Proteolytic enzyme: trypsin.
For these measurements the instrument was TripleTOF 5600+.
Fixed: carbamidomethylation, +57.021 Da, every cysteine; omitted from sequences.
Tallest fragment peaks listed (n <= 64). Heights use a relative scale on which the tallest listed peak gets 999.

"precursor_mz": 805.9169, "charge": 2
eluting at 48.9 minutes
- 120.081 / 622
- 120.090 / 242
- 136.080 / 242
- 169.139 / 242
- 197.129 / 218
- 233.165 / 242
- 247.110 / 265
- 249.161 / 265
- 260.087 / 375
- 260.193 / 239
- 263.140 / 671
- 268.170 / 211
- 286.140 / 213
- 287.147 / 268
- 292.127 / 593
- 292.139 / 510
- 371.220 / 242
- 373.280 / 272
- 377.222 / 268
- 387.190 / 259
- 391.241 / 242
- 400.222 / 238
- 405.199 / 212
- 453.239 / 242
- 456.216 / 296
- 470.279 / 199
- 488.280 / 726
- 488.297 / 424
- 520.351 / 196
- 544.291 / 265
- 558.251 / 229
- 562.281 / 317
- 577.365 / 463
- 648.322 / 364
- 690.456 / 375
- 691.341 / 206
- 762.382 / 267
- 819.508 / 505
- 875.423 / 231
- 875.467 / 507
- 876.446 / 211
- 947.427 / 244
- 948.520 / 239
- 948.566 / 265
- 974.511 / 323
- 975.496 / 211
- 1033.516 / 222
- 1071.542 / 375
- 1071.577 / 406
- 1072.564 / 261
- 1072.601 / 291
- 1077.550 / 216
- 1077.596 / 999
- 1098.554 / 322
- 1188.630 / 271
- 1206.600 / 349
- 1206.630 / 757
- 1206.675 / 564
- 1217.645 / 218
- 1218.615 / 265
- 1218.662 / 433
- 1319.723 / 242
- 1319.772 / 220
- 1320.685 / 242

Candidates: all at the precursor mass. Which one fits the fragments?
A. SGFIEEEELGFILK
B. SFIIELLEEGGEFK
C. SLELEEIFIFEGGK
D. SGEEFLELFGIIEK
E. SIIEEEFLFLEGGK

A, peptide SGFIEEEELGFILK.

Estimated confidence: 99%
Peak identities: 120.081 (F immonium), 260.193 (y(2)), 292.127 (b(3)), 373.280 (y(3)), 520.351 (y(4)), 577.365 (y(5)), 690.456 (y(6)), 819.508 (y(7)), 1077.596 (y(9)), 1188.630 (y(10)-H2O), 1206.630 (y(10)), 1319.723 (y(11))